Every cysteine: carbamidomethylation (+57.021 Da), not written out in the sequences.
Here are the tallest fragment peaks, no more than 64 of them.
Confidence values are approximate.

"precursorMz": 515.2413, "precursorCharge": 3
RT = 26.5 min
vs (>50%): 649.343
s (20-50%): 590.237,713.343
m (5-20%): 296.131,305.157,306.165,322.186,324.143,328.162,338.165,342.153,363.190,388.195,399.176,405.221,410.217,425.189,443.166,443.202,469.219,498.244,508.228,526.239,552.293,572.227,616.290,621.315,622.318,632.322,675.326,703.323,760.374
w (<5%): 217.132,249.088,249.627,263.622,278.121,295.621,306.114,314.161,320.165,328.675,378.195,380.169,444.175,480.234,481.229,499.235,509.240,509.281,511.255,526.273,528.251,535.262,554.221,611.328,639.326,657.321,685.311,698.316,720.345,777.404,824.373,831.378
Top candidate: FGHTM(+15.99)LQPFM(+15.99)FR
How sure: high, 99%
Molecular formula: C71H102N18O17S2; Calculated monoisotopic mass: 1542.7112 Da; Precursor mass error: -5.9 ppm; Share of listed intensity explained: 65%; From protein: Eosinophil peroxidase (Epx, P49290); Residues: 473-484; Order not shown by the fragments: F1-H3
Peak annotations:
- 295.621: b_5++
- 305.157: y_2-NH3+
- 314.161: a_3+
- 322.186: y_2+
- 324.143: b_3-H2O+
- 342.153: b_3+
- 405.221: y_3-CH4SO+
- 425.189: b_4-H2O+
- 443.166: internal GHTM(+15.99)
- 443.202: b_4+
- 469.219: y_3+
- 509.240: parent-H2O+++
- 526.239: b_5-CH4SO+
- 552.293: y_4-CH4SO+
- 572.227: b_5-H2O+
- 590.237: b_5+
- 616.290: y_4+
- 639.326: b_6-CH4SO+
- 649.343: y_5-CH4SO+
- 675.326: a_6+
- 685.311: b_11++
- 703.323: b_6+
- 713.343: y_5+
- 777.404: y_6-CH4SO+
- 824.373: y_6-NH3+
- 831.378: b_7+

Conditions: Sample organism: Mus musculus. Conditions of this sample: material: spleen macrophages; health: beta-thalassemia; genotype: Hbbth3/+ (heterozygous beta1/beta2 globin deletion). The digestion used trypsin. Instrument of acquisition: timsTOF Pro 2.